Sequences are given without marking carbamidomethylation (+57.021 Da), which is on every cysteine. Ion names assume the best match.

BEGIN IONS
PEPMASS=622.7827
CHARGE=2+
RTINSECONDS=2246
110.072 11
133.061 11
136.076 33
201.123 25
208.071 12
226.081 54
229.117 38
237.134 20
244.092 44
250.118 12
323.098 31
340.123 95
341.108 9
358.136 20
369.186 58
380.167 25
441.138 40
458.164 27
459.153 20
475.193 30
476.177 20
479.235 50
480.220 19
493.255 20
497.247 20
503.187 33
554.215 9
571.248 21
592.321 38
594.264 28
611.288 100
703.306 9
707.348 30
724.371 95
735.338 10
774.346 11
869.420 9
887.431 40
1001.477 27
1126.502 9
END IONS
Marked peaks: 133.061 [y1 +N], 369.186 [y3 +HV], 497.247 [y4 +Q], 611.288 [y5 +N], 724.371 [y6 +L], 887.431 [y7 +Y], 1001.477 [y8 +N], 244.092 [b2 +EN], 358.136 [b3 +N], 479.235 [y4-H2O], 480.220 [y4-NH3], 594.264 [y5-NH3], 707.348 [y6-NH3], 226.081 [b2-H2O], 340.123 [b3-H2O], 341.108 [b3-NH3], 503.187 [b4-H2O], 237.134 [int(HV)], 380.167 [int(NQH)], 110.072 [Imm-H], 136.076 [Imm-Y]
Hits:
- ENNYLNQHVN, probability 99%
Modified residues: none
Elemental formula: C52H77N17O19
Calculated mass: 1243.5582 Da
Backbone bonds with an ion: 7 of 9
Protein match: Nucleolar and spindle-associated protein 1 (NUSAP1, Q9BXS6)
Location: 385-394

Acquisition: The material is from Homo sapiens. Fragmentation | HCD.